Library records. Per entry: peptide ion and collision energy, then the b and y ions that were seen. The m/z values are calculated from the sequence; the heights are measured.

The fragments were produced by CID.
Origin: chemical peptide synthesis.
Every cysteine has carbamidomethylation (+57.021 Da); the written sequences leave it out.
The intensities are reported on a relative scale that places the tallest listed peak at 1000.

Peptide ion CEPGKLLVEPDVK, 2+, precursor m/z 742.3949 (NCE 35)
246.18: 256 y2; 290.08: 176 b2; 343.17: 6 b6++; 361.21: 32 y3; 387.13: 27 b3; 400.23: 32 y7++
444.15: 21 b4; 449.25: 117 b8++; 458.26: 390 y4; 513.77: 78 b9++; 549.33: 15 y10++; 562.29: 14 b10++
572.25: 68 b5; 587.30: 281 y5; 597.86: 1000 y11++; 619.81: 69 b11++; 662.38: 48 y12++; 669.34: 156 b12++
685.33: 121 b6; 686.37: 370 y6; 798.42: 86 b7; 799.46: 271 y7; 897.49: 160 b8; 912.54: 280 y8
1026.53: 361 b9; 1040.64: 11 y9; 1097.66: 62 y10; 1123.58: 12 b10; 1194.71: 459 y11; 1238.61: 418 b11
1337.68: 85 b12

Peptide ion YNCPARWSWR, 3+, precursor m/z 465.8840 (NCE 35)
175.12: 20 y1; 181.10: 5 y2++; 224.62: 4 y3++; 278.11: 198 b2; 361.20: 48 y2; 381.67: 23 b6++
395.71: 72 y5++; 431.23: 76 y6++; 438.14: 177 b3; 448.23: 140 y3; 474.71: 10 b7++; 479.75: 526 y7++
518.23: 32 b8++; 535.20: 12 b4; 559.77: 1000 y8++; 606.23: 9 b5; 611.27: 11 b9++; 616.79: 369 y9++
634.31: 64 y4; 762.34: 3 b6; 790.41: 3 y5

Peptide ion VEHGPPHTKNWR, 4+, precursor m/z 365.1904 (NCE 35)
175.12: 11 y1; 181.10: 2 y2++; 201.78: 11 y4+++; 212.10: 10 b4++; 229.12: 103 b2; 252.13: 3 b7+++
260.63: 4 b5++; 281.15: 2 y6+++; 285.81: 2 b8+++; 302.17: 10 y4++; 309.16: 2 b6++; 313.50: 3 y7+++
328.51: 14 b9+++; 345.85: 53 y8+++; 352.70: 94 y5++; 361.20: 6 y2; 366.18: 1 b3; 366.52: 1 b10+++
377.69: 17 b7++; 410.55: 1000 y10+++; 421.23: 54 y6++; 423.20: 19 b4; 428.21: 10 b8++; 428.55: 10 b11+++
453.56: 192 y11+++; 469.75: 119 y7++; 475.24: 36 y3; 492.26: 13 b9++; 518.28: 32 y8++; 520.25: 12 b5
546.79: 106 y9++; 603.34: 10 y4; 615.32: 1 y10++; 617.30: 1 b6; 642.32: 1 b11++; 704.38: 18 y5
754.36: 1 b7; 841.44: 2 y6; 938.50: 1 y7

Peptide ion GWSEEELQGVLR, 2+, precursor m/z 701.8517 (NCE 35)
244.11: 110 b2; 288.20: 405 y2; 331.14: 42 b3; 343.22: 4 y6++; 387.27: 112 y3; 444.29: 1000 y4
460.18: 35 b4; 472.26: 18 y8++; 536.79: 9 y9++; 572.35: 560 y5; 580.30: 203 y10++; 589.23: 88 b5
673.34: 24 y11++; 685.44: 348 y6; 718.27: 88 b6; 814.48: 391 y7; 831.35: 338 b7; 943.52: 328 y8
959.41: 557 b8; 1016.43: 84 b9; 1072.56: 166 y9; 1115.50: 447 b10; 1159.60: 381 y10; 1228.58: 215 b11

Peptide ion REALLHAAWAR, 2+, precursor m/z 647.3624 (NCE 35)
246.16: 66 y2; 286.15: 135 b2; 292.18: 27 b5++; 356.19: 54 y6++; 357.19: 79 b3; 360.71: 448 b6++
396.23: 622 b7++; 412.73: 43 y7++; 431.75: 992 b8++; 432.24: 992 y3; 469.27: 50 y8++; 470.27: 133 b4
503.27: 366 y4; 504.79: 140 y9++; 524.79: 404 b9++; 560.31: 1000 b10++; 569.31: 217 y10++; 574.31: 472 y5
583.36: 630 b5; 711.37: 594 y6; 720.42: 374 b6; 791.45: 329 b7; 824.45: 343 y7; 862.49: 540 b8
937.54: 224 y8; 1008.57: 702 y9; 1048.57: 212 b9; 1119.61: 874 b10; 1137.62: 918 y10

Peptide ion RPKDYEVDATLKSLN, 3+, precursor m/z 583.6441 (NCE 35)
191.63: 2 b3++; 246.14: 23 y2; 249.15: 13 b4++; 254.16: 137 b2; 287.68: 14 y5++; 330.68: 24 b5++
333.18: 22 y3; 338.21: 22 y6++; 382.26: 73 b3; 395.20: 114 b6++; 444.73: 635 b7++; 461.27: 331 y4
480.77: 61 y9++; 497.28: 190 b4; 502.25: 840 b8++; 537.76: 525 b9++; 545.29: 40 y10++; 574.36: 936 y5
626.82: 95 y11++; 644.83: 273 b11++; 660.35: 66 b5; 675.40: 562 y6; 708.88: 202 b12++; 746.44: 389 y7
748.39: 69 y13++; 752.39: 142 b13++; 789.39: 182 b6; 796.91: 22 y14++; 808.94: 1000 b14++; 861.47: 503 y8
888.46: 102 b7; 960.54: 90 y9; 1003.48: 56 b8; 1074.52: 12 b9; 1089.58: 7 y10; 1175.57: 6 b10
1252.64: 2 y11; 1288.65: 12 b11; 1416.75: 2 b12

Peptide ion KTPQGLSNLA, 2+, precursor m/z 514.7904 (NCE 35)
203.14: 44 y2; 230.15: 82 b2; 256.64: 1 b5++; 313.19: 1 b6++; 317.18: 22 y3; 327.20: 14 b3
404.21: 239 y4; 413.72: 46 b8++; 455.26: 123 b4; 470.27: 1000 b9++; 574.32: 93 y6; 625.37: 417 b6
702.38: 9 y7; 712.40: 73 b7; 799.43: 283 y8; 826.44: 169 b8; 900.48: 11 y9; 939.53: 19 b9

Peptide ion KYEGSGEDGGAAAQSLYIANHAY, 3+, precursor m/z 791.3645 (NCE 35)
253.12: 60 y2; 292.17: 27 b2; 344.67: 19 y6++; 376.17: 17 b7++; 390.18: 95 y3; 421.21: 55 b3
426.21: 19 y7++; 462.19: 18 b9++; 478.23: 73 b4; 482.75: 75 y8++; 504.22: 468 y4; 526.22: 85 b11++
526.26: 85 y9++; 561.74: 97 b12++; 565.26: 478 b5; 575.26: 665 y5; 590.29: 140 y10++; 597.26: 228 b13++
661.29: 485 b14++; 661.33: 485 y12++; 688.34: 663 y6; 704.80: 234 b15++; 725.36: 231 y14++; 751.33: 95 b7
761.34: 603 b16++; 811.38: 81 y16++; 842.88: 585 b17++; 851.40: 756 y7; 866.35: 88 b8; 899.42: 738 b18++
904.42: 5 y18++; 923.37: 121 b9; 934.94: 304 b19++; 947.93: 57 y19++; 964.49: 262 y8; 976.44: 25 y20++
980.40: 55 b10; 991.96: 223 b20++; 1051.43: 395 b11; 1051.52: 395 y9; 1060.49: 776 b21++; 1096.01: 1000 b22++
1122.47: 201 b12; 1122.50: 201 y22++; 1179.58: 115 y10; 1193.51: 67 b13; 1250.62: 37 y11; 1321.57: 60 b14
1321.65: 60 y12; 1449.71: 10 y14

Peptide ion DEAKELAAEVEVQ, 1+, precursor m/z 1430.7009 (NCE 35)
444.21: 13 b4; 474.26: 3 y4; 573.25: 56 b5; 603.30: 4 y5; 674.34: 11 y6; 686.34: 108 b6
745.37: 16 y7; 757.37: 129 b7; 828.41: 134 b8; 858.46: 24 y8; 957.45: 191 b9; 987.50: 12 y9
1056.52: 299 b10; 1115.59: 29 y10; 1185.56: 198 b11; 1186.63: 1000 y11; 1284.63: 298 b12; 1315.67: 21 y12

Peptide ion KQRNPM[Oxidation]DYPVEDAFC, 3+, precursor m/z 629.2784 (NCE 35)
179.05: 21 y1; 207.13: 1 b3++; 257.16: 1 b2; 264.16: 1 b4++; 326.12: 61 y2; 386.20: 1 b6++
397.15: 7 y3; 413.26: 2 b3; 443.71: 12 b7++; 512.18: 9 y4; 525.25: 22 b8++; 527.30: 2 b4
573.77: 3 b9++; 623.31: 3 b10++; 624.36: 1 b5; 641.22: 6 y5; 687.83: 32 b11++; 740.29: 3 y6
745.34: 43 b12++; 780.86: 379 b13++; 815.34: 2 y13++; 837.34: 10 y7; 854.39: 1000 b14++; 879.37: 6 y14++
886.42: 5 b7; 1000.41: 3 y8; 1049.48: 1 b8; 1115.44: 1 y9; 1146.54: 1 b9; 1262.47: 1 y10
1359.52: 1 y11